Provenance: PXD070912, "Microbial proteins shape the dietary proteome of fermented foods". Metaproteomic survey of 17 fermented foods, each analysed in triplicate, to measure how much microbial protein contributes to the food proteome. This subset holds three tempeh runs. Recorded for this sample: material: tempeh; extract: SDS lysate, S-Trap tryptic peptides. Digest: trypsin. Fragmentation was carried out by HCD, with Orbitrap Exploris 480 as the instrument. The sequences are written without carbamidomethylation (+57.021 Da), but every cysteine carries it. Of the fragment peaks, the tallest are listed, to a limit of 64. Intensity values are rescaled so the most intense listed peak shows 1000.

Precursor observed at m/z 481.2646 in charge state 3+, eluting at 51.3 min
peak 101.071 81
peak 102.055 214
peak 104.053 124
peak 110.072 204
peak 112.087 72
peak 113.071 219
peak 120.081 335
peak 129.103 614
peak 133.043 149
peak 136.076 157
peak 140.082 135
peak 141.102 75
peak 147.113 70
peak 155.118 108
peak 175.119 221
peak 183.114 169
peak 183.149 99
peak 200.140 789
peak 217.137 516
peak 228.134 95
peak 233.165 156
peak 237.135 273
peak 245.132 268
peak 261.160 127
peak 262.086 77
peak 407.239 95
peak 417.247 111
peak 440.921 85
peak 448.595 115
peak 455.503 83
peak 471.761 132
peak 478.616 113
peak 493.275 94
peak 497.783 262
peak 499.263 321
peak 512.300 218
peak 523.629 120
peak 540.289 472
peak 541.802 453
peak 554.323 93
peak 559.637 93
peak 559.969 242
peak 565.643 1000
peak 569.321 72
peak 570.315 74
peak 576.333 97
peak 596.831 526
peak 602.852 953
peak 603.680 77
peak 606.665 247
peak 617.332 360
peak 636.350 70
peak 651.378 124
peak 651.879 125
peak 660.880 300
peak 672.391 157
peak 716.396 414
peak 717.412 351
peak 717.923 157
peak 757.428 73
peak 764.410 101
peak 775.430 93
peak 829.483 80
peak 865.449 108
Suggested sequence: RIDGGPAGTSILER
Posterior probability: 90%
Elemental formula: C60H104N20O21 | Mass error: +2.4 ppm | Bonds covered: 4 of 13 | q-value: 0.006
Interpreted peaks:
| m/z | ion |
|---|---|
| 102.055 | imm. E |
| 112.087 | imm. R-NH3 |
| 175.119 | y1 |
| 417.247 | y3 |
| 499.263 | b5 |
| 757.428 | y7-H2O |
| 775.430 | y7 |